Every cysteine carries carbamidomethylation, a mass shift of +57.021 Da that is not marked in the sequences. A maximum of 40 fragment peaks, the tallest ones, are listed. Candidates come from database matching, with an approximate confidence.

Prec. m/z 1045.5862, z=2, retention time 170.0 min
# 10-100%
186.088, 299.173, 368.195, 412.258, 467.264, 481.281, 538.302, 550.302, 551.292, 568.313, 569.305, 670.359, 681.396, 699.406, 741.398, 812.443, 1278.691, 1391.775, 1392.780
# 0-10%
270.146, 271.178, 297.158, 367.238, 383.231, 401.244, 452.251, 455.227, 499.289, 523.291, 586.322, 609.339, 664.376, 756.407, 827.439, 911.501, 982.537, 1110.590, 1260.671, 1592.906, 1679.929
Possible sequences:
1. NAIISSLIPAGAAVAAFASFAK (prob. 99%)
Molecular formula: C97H156N24O27; Theoretical neutral mass: 2089.1572 Da; Backbone bonds with an ion: 14 of 21; Organism: Caenorhabditis elegans; Precursor neutral mass: 2089.158 Da; Order not fixed by the main ion series: N1-A2, P9-A10, G11-A12, V14-A15, S19-K22
Peak assignments: y4 at 452.251 | y5 at 523.291 | y6 at 670.359 | y7 at 741.398 | y9 at 911.501 | y10 at 982.537 | y12 at 1110.590 | y14 at 1278.691 | y15 at 1391.775 | b2 at 186.088 | b3 at 299.173 | b4 at 412.258 | b5 at 499.289 | b6 at 586.322 | b7 at 699.406 | y14-H2O at 1260.671 | b5-H2O at 481.281 | b6-H2O at 568.313 | b7-H2O at 681.396 | a3 at 271.178 | internal PAGA at 297.158 | internal PAGAA at 368.195 | internal IISS at 401.244 | internal PAGAAV at 467.264 | y15 13C at 1392.780

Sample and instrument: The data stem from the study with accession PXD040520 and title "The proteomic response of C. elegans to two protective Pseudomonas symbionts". This one is from Caenorhabditis elegans. Sample details: material: whole body; genotype: wild type; treatment: Pseudomonas lurida MYb11; time: 12 h post L4 (young adult); medium: peptone-free medium plates. The enzyme used for digestion was trypsin. The spectra come from Orbitrap Fusion Lumos, and fragmentation was by HCD.